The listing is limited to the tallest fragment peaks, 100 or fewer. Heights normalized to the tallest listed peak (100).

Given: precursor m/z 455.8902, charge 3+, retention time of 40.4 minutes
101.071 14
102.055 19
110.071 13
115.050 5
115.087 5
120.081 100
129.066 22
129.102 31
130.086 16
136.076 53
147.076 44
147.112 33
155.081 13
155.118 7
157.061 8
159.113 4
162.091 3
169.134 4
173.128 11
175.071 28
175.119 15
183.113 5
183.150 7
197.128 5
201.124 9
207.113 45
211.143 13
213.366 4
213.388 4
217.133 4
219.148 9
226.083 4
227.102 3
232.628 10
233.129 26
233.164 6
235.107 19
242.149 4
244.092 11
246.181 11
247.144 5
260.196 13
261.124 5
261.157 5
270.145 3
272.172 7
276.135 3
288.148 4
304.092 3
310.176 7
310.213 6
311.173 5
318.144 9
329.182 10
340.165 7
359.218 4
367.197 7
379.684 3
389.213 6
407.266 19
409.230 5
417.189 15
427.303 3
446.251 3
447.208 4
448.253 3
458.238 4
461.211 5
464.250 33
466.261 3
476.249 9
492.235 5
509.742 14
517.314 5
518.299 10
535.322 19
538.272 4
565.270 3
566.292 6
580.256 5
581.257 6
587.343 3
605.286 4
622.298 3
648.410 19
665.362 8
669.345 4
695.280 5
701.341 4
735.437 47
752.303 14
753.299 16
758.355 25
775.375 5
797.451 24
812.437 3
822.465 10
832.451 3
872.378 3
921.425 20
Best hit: SFLPYGYEHPR, 99%
Formula: C65H88N16O17
Interpreted peaks:
ion	m/z
immonium F	120.081
immonium Y	136.076
a2	207.113
y6	758.355
y7	921.425
b2	235.107
immonium E	102.055
y1	175.119
y8^2+	509.742
immonium H	110.071
int. PYG	318.144
y2	272.172
y8^3+	340.165
y9^2+	566.292
y3	409.230
y4-17^2+	261.124
y7^2+	461.211
y5	701.341
y4	538.272
y6^2+	379.684
Apparently also in the isolation window: RMEYDGFPGYK/3 at m/z 454.88, with y1 147.112, b2 288.148, y2 310.176, y3 367.197, b3 417.189, y4 464.250, b4 580.256, b5 695.280, b6 752.303

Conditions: The sample derives from Maribacter sp. MAR_2009_72. Experimental condition: strain: MAR_2009_72 (DSM 29384); material: cells; medium: HaHa_100V with 0.3 g/L casamino acids; treatment: galactose; dose: 2 g/L; time: harvest at OD600 0.25. The sample was digested using trypsin. Instrument and fragmentation method: Q Exactive HF, HCD.